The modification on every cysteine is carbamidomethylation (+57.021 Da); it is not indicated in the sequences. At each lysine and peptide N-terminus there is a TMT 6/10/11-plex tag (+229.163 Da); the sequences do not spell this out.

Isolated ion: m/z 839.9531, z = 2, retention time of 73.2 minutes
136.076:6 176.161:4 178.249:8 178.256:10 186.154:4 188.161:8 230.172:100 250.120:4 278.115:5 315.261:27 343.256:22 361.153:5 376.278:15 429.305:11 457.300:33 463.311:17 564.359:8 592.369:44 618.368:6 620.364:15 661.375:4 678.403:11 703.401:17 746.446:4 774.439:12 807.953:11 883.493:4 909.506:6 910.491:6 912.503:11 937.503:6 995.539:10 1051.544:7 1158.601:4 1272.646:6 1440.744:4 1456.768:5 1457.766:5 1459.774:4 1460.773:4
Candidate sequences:
- INYM(ox)AYNTSK (confident)
Modified residues: oxidation on M4
Backbone bonds with an ion: 8 of 9
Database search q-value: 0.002
From protein: 4-phytase (Dhaf_0453, B8G1Z7)
Organism: Desulfitobacterium hafniense
Specificity: one end was not made by the enzyme
Order not fixed by the main ion series: A5-Y6
Ion assignments: 136.076 = Imm-Y, 230.172 = cleaved tag, 250.120 = internal NY-CO, 278.115 = internal NY, 315.261 = a1, 343.256 = b1, 376.278 = y1, 429.305 = a2, 457.300 = b2, 463.311 = y2, 564.359 = y3, 592.369 = a3, 620.364 = b3, 661.375 = y4-NH3, 678.403 = y4, 703.401 = b4-CH4SO, 774.439 = b5-CH4SO, 807.953 = precursor-CH4SO++, 912.503 = y6, 937.503 = b6-CH4SO, 995.539 = y7-CH4SO, 1051.544 = b7-CH4SO, 1158.601 = y8-CH4SO, 1272.646 = y9-CH4SO

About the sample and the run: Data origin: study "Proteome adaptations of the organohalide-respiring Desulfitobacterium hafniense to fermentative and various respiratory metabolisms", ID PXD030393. In terms of species, the sample is from Desulfitobacterium hafniense DCB-2. Sample details: strain: DCB-2; material: cells; extract: OFF-Gel peptide fraction; fraction: 12. Digestion enzyme: trypsin. Measured on Orbitrap Fusion Lumos (HCD).